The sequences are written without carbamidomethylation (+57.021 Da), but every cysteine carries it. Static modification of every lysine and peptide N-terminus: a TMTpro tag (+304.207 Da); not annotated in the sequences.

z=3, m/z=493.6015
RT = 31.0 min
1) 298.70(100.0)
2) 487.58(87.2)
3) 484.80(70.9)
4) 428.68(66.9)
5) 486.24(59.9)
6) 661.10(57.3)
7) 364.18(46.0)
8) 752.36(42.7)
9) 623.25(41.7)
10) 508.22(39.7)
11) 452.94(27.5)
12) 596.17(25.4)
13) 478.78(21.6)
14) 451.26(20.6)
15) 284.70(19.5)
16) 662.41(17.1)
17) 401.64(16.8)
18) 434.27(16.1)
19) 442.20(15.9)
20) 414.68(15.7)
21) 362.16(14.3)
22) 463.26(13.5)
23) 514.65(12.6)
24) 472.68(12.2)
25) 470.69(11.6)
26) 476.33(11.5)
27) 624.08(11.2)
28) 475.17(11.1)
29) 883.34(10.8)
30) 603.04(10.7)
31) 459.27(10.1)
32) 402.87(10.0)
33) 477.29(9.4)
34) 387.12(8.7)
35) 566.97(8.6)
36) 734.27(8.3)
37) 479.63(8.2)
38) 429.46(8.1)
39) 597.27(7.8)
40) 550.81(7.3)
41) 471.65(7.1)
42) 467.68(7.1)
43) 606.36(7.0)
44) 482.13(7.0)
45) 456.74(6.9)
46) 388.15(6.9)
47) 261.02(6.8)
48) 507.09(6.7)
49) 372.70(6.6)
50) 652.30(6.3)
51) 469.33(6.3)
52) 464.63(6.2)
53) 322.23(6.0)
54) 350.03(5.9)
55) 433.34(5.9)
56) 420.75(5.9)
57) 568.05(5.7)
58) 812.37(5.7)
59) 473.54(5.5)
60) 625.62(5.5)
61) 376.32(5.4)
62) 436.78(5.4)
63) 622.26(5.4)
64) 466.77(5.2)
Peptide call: GPHMEDGK (99%)
Modified residues: only the fixed ones
Theoretical neutral mass: 1477.7844 Da
Precursor mass error: -1.2 ppm
Explained intensity: 53%
Bonds covered: 7 of 7
Protein match: Ribosomal protein uL3-like (RPL3L, Q92901)
Position in protein: 290-297
Protein's organism: Homo sapiens
Measured neutral mass: 1477.783 Da
Stretches of unproven order: none
Peak annotations: 298.70 = b3++; 362.16 = b1; 364.18 = b4++; 428.68 = b5++; 442.20 = y5++; 451.26 = y1; 459.27 = b2; 486.24 = b6++; 487.58 = prec-H2O+++; 508.22 = y2; 514.65 = b7++; 596.17 = b3; 597.27 = b3 13C; 623.25 = y3; 624.08 = y3 13C; 734.27 = y4-H2O; 752.36 = y4; 883.34 = y5

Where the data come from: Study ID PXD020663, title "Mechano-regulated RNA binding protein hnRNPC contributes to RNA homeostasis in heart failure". Material from Homo sapiens was analysed. The study asks how extracellular matrix remodelling in heart failure changes the RNA-binding protein hnRNPC, its localisation to the sarcomeric Z-disk, and alternative splicing. The proteomics part uses hnRNPC immunoprecipitation and TMT-labelled quantitative proteomics. Proteins were cut into peptides with trypsin. Instrument = Orbitrap Fusion Lumos; fragmentation = CID. MS2 resolution: low (0.5 m/z tolerance).